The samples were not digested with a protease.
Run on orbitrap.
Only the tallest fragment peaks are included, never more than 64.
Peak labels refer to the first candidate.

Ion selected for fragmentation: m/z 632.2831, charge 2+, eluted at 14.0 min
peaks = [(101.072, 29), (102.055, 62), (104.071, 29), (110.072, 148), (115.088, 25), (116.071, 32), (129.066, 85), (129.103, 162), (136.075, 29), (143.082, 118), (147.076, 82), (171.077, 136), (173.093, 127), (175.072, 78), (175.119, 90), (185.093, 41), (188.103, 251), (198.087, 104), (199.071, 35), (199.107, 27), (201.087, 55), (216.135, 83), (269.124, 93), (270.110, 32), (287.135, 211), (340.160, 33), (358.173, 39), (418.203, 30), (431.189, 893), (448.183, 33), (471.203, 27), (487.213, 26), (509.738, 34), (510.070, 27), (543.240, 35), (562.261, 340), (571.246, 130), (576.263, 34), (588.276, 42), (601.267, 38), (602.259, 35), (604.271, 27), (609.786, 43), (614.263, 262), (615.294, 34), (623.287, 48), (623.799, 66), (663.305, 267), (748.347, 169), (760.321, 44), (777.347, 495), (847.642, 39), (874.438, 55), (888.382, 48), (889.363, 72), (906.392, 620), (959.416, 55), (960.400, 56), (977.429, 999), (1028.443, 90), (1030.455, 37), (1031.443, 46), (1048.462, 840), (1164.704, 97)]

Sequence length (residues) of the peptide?
Number of residues: 12.

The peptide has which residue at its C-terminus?
Arginine, i.e. R.

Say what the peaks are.
175.119 = y1, 418.203 = y3, 562.261 = y5, 663.305 = y6, 777.347 = y7, 906.392 = y8, 977.429 = y9, 1048.462 = y10, 287.135 = b3, 358.173 = b4, 487.213 = b5, 601.267 = b6, 960.400 = b10, 760.321 = y7-NH3, 888.382 = y8-H2O, 889.363 = y8-NH3, 959.416 = y9-H2O, 1030.455 = y10-H2O, 1031.443 = y10-NH3, 198.087 = b2-H2O, 199.071 = b2-NH3, 269.124 = b3-H2O, 270.110 = b3-NH3, 340.160 = b4-H2O, 188.103 = a2, 115.088 = int(AA-CO), 143.082 = int(AA), 173.093 = int(TA), 201.087 = int(AE), 102.055 = Imm-E

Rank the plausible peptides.
NTAAENTGSNER
Conf.: near certain